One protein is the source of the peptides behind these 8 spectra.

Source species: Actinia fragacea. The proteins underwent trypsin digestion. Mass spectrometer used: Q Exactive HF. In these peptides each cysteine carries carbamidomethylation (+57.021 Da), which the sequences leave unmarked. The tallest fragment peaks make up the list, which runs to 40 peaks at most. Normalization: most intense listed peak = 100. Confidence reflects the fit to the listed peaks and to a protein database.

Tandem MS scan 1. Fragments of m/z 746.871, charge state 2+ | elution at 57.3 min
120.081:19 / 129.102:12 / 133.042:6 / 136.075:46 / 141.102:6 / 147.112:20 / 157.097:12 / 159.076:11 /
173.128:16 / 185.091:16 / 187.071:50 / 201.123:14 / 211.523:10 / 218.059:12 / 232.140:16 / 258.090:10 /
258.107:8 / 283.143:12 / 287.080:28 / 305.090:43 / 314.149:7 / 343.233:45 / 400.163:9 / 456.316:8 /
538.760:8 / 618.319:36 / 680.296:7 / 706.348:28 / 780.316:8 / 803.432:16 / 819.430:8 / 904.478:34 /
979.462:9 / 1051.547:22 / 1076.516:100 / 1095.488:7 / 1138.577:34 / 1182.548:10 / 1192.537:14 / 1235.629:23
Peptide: GEAPSFTSEMLPVK (prob. 99%)
Assigned peaks: 120.081 (immonium F), 129.102 (y1-H2O), 147.112 (y1), 157.097 (int. PS-CO), 159.076 (a2), 185.091 (int. PS), 187.071 (b2), 258.107 (b3), 343.233 (y3), 456.316 (y4), 618.319 (y11^2), 803.432 (y7), 904.478 (y8), 1051.547 (y9), 1138.577 (y10), 1235.629 (y11)
Probably mixed in: CGSLPCLPYVDGR (2+), giving 218.059 (b2), 232.140 (y2), 305.090 (b3), 706.348 (y6), 819.430 (y7), 979.462 (y8), 1076.516 (y9)

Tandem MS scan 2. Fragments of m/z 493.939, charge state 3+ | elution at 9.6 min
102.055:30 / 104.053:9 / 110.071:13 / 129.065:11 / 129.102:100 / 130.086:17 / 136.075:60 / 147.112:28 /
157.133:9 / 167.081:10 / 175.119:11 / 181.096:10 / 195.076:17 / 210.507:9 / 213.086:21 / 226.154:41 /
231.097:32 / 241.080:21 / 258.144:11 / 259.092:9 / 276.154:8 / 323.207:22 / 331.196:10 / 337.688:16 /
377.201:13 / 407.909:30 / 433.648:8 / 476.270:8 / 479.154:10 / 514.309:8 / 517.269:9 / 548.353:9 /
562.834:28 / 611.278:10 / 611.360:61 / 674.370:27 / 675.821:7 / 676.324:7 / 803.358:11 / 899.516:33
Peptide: EEPPKPKPTVTEK (prob. 99%)
Assigned peaks: 102.055 (a1), 129.102 (y1-H2O), 130.086 (y1-NH3), 147.112 (y1), 226.154 (int. PK), 231.097 (a2), 241.080 (b2-H2O), 258.144 (y2-H2O), 259.092 (b2), 276.154 (y2), 323.207 (int. PPK), 337.688 (y6^2), 377.201 (y3), 407.909 (y11^3), 476.270 (y4), 514.309 (y9^2), 548.353 (int. PPKPK), 562.834 (y10^2), 611.360 (y11^2), 674.370 (y6), 899.516 (y8)

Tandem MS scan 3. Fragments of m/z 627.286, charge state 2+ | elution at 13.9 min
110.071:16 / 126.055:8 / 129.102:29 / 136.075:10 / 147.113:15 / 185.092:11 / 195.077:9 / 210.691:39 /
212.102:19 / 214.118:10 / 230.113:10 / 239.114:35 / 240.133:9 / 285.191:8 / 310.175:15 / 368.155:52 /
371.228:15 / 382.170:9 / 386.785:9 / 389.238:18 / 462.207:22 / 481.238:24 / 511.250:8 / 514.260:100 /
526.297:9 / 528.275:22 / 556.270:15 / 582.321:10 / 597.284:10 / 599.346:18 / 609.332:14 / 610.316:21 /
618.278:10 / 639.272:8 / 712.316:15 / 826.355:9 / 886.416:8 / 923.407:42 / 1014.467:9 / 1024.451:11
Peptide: QTTPNDTGEYK (prob. 99%)
Assigned peaks: 129.102 (y1-H2O), 136.075 (immonium Y), 147.113 (y1), 212.102 (b2-H2O), 230.113 (b2), 310.175 (y2), 462.207 (y8^2), 597.284 (y5), 618.278 (precursor-H2O^2), 639.272 (b6-H2O), 712.316 (y6), 826.355 (y7), 923.407 (y8), 1024.451 (y9)

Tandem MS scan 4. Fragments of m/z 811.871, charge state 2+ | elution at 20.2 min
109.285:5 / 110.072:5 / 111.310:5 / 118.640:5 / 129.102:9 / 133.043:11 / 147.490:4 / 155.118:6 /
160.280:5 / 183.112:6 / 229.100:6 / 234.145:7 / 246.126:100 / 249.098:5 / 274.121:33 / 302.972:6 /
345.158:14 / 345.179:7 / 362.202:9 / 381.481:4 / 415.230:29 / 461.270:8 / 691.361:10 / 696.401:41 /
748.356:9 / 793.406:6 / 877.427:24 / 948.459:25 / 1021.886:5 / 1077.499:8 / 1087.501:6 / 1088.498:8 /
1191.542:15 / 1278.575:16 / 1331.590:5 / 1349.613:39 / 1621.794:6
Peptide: CIASNEAGETEVQSK (prob. 99%)
Assigned peaks: 129.102 (y1-H2O), 133.043 (a1), 234.145 (y2), 246.126 (a2), 274.121 (b2), 345.158 (b3), 345.179 (y3-NH3), 362.202 (y3), 461.270 (y4), 691.361 (y6), 877.427 (y8), 948.459 (y9), 1077.499 (y10), 1191.542 (y11), 1278.575 (y12), 1331.590 (y13-H2O), 1349.613 (y13)

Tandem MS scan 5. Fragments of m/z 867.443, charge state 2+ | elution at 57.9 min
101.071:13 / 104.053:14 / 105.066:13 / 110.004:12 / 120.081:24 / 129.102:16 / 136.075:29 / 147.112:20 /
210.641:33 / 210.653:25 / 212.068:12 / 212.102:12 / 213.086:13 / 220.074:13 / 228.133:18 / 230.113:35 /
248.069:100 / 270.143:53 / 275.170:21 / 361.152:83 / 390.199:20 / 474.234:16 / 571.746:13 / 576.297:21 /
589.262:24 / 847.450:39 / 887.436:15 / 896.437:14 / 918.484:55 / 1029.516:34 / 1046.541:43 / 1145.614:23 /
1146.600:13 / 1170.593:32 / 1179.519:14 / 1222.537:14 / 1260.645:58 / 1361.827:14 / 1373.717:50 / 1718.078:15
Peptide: SCILDVQAGTLSVDGAK (prob. 99%)
Assigned peaks: 101.071 (immonium Q), 129.102 (y1-H2O), 147.112 (y1), 212.102 (int. AGT-H2O), 220.074 (a2), 228.133 (int. VQ), 230.113 (int. AGT), 248.069 (b2), 275.170 (y3), 361.152 (b3), 390.199 (y4), 474.234 (b4), 576.297 (y6), 589.262 (b5), 847.450 (y9), 887.436 (b8), 918.484 (y10), 1029.516 (y11-NH3), 1046.541 (y11), 1145.614 (y12), 1260.645 (y13), 1373.717 (y14)

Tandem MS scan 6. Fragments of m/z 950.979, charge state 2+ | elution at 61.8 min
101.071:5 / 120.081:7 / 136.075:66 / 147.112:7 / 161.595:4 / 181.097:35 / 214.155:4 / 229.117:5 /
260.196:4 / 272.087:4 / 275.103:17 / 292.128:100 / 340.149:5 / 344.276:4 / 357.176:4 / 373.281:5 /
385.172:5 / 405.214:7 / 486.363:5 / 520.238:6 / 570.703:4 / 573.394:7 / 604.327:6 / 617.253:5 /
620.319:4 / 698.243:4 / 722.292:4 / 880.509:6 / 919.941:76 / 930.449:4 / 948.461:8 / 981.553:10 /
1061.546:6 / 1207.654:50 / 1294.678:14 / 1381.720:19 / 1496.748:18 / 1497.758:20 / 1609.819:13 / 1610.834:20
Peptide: YQIDSSPETGSYSLLIK (prob. 99%)
Assigned peaks: 101.071 (immonium Q), 136.075 (immonium Y), 147.112 (y1), 229.117 (int. ID), 260.196 (y2), 275.103 (b2-NH3), 292.128 (b2), 357.176 (int. QID), 373.281 (y3), 385.172 (int. PETG), 405.214 (b3), 486.363 (y4), 520.238 (b4), 573.394 (y5), 604.327 (y11^2), 880.509 (y8), 981.553 (y9), 1207.654 (y11), 1294.678 (y12), 1381.720 (y13), 1496.748 (y14), 1497.758 (y14 iso1), 1609.819 (y15), 1610.834 (y15 iso1)

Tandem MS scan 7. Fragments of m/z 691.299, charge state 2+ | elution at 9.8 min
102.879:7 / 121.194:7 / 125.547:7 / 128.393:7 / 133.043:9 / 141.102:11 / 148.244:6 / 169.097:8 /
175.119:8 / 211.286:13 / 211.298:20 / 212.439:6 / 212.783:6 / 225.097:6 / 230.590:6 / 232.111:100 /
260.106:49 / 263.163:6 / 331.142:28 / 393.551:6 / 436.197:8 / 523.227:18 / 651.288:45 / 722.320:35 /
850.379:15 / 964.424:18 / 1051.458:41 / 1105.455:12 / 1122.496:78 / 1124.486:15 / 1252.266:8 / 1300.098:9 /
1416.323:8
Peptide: CVASNQAGASTCR (prob. 99%)
Assigned peaks: 133.043 (a1), 175.119 (y1), 232.111 (a2), 260.106 (b2), 331.142 (b3), 436.197 (y3), 523.227 (y4), 651.288 (y6), 722.320 (y7), 850.379 (y8), 964.424 (y9), 1051.458 (y10), 1105.455 (y11-NH3), 1122.496 (y11)

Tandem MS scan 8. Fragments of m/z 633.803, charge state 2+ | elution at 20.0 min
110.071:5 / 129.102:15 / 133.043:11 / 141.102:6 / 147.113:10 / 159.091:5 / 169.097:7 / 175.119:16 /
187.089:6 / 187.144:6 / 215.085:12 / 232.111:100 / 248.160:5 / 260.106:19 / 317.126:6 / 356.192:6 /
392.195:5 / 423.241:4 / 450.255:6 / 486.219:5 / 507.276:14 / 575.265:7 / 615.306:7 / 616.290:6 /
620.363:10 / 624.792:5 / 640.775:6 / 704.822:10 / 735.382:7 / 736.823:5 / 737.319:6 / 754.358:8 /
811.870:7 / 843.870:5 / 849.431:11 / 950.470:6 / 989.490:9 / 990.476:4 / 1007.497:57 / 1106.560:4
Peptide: CVGTNDLGTTTK (prob. 99%)
Assigned peaks: 129.102 (y1-H2O), 133.043 (a1), 147.113 (y1), 232.111 (a2), 248.160 (y2), 260.106 (b2), 317.126 (b3), 450.255 (y4), 507.276 (y5), 620.363 (y6), 624.792 (precursor-H2O^2), 735.382 (y7), 849.431 (y8), 950.470 (y9), 989.490 (y10-H2O), 990.476 (y10-NH3), 1007.497 (y10), 1106.560 (y11)

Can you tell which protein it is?
Titin-like isoform X8 (LOC116288075, A0A6P8H5C3, Actinia tenebrosa).